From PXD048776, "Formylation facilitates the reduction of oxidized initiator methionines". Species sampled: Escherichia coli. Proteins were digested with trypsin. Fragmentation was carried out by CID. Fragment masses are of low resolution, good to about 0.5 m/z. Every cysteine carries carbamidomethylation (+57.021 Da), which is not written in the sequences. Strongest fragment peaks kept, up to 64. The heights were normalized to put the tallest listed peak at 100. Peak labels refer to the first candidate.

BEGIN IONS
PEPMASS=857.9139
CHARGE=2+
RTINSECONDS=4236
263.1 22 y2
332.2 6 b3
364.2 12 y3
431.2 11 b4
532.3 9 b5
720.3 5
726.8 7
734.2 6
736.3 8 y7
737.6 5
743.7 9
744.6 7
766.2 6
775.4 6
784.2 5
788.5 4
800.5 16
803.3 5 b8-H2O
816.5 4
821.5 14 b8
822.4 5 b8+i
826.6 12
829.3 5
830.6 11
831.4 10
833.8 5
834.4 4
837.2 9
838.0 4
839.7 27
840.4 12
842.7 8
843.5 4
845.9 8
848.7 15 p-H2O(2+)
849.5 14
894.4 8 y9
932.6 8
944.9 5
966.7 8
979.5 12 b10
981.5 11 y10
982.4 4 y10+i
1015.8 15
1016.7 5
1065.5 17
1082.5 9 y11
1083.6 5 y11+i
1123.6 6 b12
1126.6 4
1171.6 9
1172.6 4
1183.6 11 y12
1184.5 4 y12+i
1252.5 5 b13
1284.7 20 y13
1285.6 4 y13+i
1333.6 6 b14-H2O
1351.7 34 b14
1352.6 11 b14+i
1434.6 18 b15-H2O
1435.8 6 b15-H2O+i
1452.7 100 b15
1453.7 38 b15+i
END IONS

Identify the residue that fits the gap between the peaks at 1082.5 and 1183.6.
Gap of 101.1 observed, consistent with residue mass 101.0 for threonine (T).

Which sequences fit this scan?
M[Oxidation]IAVTTTSGTGSEVTPF
Confidence: confident
Competing matches: none close

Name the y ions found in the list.
y2, y3, y7, y9, y10, y11, y12 and y13.

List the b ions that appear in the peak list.
b3, b4, b5, b8, b10, b12, b13, b14 and b15.

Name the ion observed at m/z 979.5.
The peak at m/z 979.5 belongs to b10, i.e. the first 10 residues (MIAVTTTSGT), charge 1+.

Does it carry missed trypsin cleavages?
It has none.